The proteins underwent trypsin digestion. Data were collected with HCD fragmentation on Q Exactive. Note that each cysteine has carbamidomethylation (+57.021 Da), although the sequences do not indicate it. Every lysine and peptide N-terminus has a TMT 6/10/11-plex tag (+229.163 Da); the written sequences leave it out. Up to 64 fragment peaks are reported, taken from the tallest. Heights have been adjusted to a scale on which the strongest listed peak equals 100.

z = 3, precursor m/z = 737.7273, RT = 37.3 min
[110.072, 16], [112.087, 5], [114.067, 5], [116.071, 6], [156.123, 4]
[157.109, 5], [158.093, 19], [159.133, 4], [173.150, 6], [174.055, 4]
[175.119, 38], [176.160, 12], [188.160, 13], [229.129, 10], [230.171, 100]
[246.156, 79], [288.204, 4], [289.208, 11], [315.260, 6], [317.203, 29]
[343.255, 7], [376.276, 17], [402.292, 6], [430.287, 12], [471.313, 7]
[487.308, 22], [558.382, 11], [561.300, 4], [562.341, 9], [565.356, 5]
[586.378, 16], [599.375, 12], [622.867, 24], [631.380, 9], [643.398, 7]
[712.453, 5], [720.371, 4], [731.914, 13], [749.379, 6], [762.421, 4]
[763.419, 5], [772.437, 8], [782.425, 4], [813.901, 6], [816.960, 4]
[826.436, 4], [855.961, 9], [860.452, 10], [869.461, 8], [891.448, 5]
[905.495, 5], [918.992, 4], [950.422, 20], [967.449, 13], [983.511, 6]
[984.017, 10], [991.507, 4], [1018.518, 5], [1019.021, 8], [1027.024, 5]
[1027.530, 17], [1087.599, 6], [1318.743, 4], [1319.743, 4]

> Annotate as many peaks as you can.
mz,ion
175.119,y1
246.156,y2
561.300,y5
749.379,y7
967.449,y8
720.371,y10^2+
891.448,y14^2+
317.203,b1
430.287,b2
487.308,b3
586.378,b4
643.398,b5
772.437,b6
565.356,b7^2+
622.867,b8^2+
782.425,b10^2+
869.461,b12^2+
918.992,b13^2+
983.511,b14^2+
157.109,y1-H2O
158.093,y1-NH3
229.129,y2-NH3
950.422,y8-NH3
860.452,b12-H2O^2+
289.208,a1
402.292,a2
558.382,a4
112.087,immonium R-NH3
230.171,tag ion
984.017,b14^2+ iso1

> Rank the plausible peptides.
SLGVGEKDW[Dioxidation]TSSVEAR
Match confidence: fairly high, 90%

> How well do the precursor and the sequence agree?
With a calculated m/z of 737.7268, the error comes to +0.7 ppm.